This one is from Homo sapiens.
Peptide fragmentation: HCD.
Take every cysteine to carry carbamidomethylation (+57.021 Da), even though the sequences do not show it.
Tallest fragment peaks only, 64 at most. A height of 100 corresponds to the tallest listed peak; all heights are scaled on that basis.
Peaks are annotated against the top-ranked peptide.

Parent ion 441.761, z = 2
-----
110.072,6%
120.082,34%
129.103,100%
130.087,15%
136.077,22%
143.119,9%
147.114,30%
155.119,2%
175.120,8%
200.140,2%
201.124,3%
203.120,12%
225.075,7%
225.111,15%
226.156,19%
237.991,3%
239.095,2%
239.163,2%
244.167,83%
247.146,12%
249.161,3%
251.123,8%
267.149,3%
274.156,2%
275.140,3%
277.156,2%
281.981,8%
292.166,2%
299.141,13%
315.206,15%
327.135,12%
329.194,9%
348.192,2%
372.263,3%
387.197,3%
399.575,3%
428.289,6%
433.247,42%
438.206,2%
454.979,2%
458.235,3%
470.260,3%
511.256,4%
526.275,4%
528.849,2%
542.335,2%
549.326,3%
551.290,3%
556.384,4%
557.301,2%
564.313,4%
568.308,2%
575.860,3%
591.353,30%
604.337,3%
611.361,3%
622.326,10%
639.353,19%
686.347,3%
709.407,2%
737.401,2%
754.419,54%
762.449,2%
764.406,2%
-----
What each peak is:
| m/z | ion |
|---|---|
| 147.114 | y1 |
| 244.167 | y2 |
| 315.206 | y3 |
| 428.289 | y4 |
| 591.353 | y5 |
| 754.419 | y6 |
| 292.166 | b2 |
| 639.353 | b5 |
| 129.103 | y1-H2O |
| 130.087 | y1-NH3 |
| 226.156 | y2-H2O |
| 274.156 | b2-H2O |
| 275.140 | b2-NH3 |
| 438.206 | b3-NH3 |
| 551.290 | b4-NH3 |
| 622.326 | b5-NH3 |
| 611.361 | a5 |
| 433.247 | p-NH3^2 |
| 249.161 | internal YL-CO |
| 277.156 | internal YL |
| 299.141 | internal YY-CO |
| 327.135 | internal YY |
| 348.192 | internal YLA |
| 511.256 | internal YYLA |
| 136.077 | immonium Y |
What it could be:
1. KYYLAPK (0.99)
Modifications: none; Share of listed intensity explained: 71%; Cleavages seen: 6 of 6; Protein's organism: Homo sapiens